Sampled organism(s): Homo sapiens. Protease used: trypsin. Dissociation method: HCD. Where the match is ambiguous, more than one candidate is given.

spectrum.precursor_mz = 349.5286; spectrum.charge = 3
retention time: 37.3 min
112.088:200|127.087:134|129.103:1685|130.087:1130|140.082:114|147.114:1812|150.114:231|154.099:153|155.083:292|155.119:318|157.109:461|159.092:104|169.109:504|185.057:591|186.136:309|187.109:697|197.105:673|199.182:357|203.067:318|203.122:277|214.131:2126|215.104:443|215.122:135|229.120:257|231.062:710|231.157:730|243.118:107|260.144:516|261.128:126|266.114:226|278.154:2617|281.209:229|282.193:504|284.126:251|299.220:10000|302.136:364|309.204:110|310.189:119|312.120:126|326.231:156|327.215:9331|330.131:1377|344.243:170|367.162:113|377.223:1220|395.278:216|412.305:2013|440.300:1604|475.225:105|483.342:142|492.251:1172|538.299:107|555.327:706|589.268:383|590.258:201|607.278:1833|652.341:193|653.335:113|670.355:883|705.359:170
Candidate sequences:
#1 RGIIDDVMK	secure
Mods: none
Theoretical neutral mass: 1045.5590 Da
Precursor mass error: +4.7 ppm
Source protein: Centrosomal protein of 76 kDa (CEP76, Q8TAP6)
Location: 59-67
Protein's organism: Homo sapiens
Measured neutral mass: 1045.564 Da
Assigned peaks:
147.114: y1+
278.154: y2+
377.223: y3+
492.251: y4+
607.278: y5+
214.131: b2+
327.215: b3+
440.300: b4+
555.327: b5+
670.355: b6+
129.103: y1-H2O+
130.087: y1-NH3+
260.144: y2-H2O+
261.128: y2-NH3+
475.225: y4-NH3+
589.268: y5-H2O+
197.105: b2-NH3+
309.204: b3-H2O+
310.189: b3-NH3+
538.299: b5-NH3+
652.341: b6-H2O+
186.136: a2+
299.220: a3+
412.305: a4+
187.109: internal-DV-CO
203.067: internal-DD-CO
215.104: internal-DV
229.120: internal-ID
231.062: internal-DD
330.131: internal-DDV
112.088: imm R-NH3